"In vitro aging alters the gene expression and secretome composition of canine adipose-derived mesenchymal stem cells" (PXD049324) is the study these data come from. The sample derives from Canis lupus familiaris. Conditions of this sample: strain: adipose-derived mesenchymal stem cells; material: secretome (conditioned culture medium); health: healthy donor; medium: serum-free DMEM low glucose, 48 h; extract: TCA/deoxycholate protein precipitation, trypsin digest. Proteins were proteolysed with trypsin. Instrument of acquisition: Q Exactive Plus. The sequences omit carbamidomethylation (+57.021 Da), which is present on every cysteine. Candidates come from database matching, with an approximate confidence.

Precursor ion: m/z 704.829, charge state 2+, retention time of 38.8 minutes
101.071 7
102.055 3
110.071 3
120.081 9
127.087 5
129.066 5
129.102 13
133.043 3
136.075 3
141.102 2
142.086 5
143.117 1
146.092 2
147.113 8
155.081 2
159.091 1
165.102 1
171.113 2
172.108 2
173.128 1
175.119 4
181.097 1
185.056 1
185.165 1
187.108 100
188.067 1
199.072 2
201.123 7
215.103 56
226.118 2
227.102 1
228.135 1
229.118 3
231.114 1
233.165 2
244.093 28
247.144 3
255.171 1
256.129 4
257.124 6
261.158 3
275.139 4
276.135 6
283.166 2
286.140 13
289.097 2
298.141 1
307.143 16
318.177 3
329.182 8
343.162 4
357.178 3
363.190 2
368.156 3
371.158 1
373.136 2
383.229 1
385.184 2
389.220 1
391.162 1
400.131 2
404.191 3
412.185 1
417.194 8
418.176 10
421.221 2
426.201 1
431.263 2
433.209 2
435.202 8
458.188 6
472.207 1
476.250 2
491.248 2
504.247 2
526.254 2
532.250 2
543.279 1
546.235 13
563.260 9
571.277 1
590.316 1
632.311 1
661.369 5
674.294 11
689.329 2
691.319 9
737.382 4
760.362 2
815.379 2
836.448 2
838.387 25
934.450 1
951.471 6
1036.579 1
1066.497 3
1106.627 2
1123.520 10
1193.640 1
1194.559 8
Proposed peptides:
* DVAGDIFQQQCK (prob. 0.99)
Modifications: only the fixed ones | Formula: C59H93N17O21S | Intensity explained: 79% | Precursor neutral mass: 1407.643 Da | Residues the ladder does not order: D1-V2
Peaks accounted for: 101.071 is Q immonium | 120.081 is F immonium | 129.066 is int AG | 129.102 is y1-H2O | 133.043 is C(cam) immonium | 143.117 is int VA-CO | 147.113 is y1 | 171.113 is int VA | 187.108 is a2 | 201.123 is int DI-CO | 215.103 is b2 | 228.135 is int VAG | 229.118 is int DI | 233.165 is int IF-CO | 244.093 is int AGD | 257.124 is int QQ | 261.158 is int IF | 276.135 is int FQ | 286.140 is b3 | 289.097 is int QC | 307.143 is y2 | 343.162 is b4 | 357.178 is int AGDI | 385.184 is int QQQ | 389.220 is int IFQ | 404.191 is int FQQ | 417.194 is y3-H2O | 418.176 is y3-NH3 | 433.209 is int GDIF | 435.202 is y3 | 458.188 is b5 | 504.247 is int DIFQ | 532.250 is int FQQQ | 543.279 is a6 | 546.235 is y4-NH3 | 563.260 is y4 | 571.277 is b6 | 674.294 is y5-NH3 | 691.319 is y5 | 838.387 is y6 | 934.450 is y7-NH3 | 951.471 is y7 | 1066.497 is y8 | 1123.520 is y9 | 1194.559 is y10